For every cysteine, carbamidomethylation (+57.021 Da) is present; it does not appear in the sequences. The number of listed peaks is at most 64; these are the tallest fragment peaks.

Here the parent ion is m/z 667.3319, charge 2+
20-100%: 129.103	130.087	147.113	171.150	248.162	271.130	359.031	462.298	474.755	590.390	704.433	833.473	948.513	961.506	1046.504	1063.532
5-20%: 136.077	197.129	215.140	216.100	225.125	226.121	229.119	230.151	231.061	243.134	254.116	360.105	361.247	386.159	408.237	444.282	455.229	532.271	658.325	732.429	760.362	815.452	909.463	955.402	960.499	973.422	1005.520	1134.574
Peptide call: (fo)-EIDDENKTLTK
Reliability: fairly high
Mods: formylation on the N-terminus; Monoisotopic mass: 1332.6409 Da; Matched intensity: 77%; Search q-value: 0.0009; Observed mass: 1332.649 Da; Residues whose order the peaks leave open: E1-I2
Marked peaks:
y1-H2O	129.103
y1-NH3	130.087
y1	147.113
int. TL-H2O	197.129
int. TL	215.140
int. ID	229.119
y2-H2O	230.151
int. DD	231.061
a2	243.134
y2	248.162
b2	271.130
int. DDE	360.105
y3	361.247
b3	386.159
y7-H2O 2+	408.237
y4-H2O	444.282
y4	462.298
y8 2+	474.755
y9 2+	532.271
y5	590.390
prec-H2O 2+	658.325
y6	704.433
y7	833.473
y8	948.513
b8-H2O	955.402
b8	973.422
y9-NH3	1046.504
y9	1063.532

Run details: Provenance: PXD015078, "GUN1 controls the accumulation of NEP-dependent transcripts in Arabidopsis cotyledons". Biological source: Arabidopsis thaliana. Recorded for this sample: strain: Col-0; genotype: wild type; material: seedlings (cotyledons); treatment: lincomycin; time: 6 days after sowing; extract: soluble protein fraction. For digestion, trypsin was used. The instrument in this experiment was Q Exactive.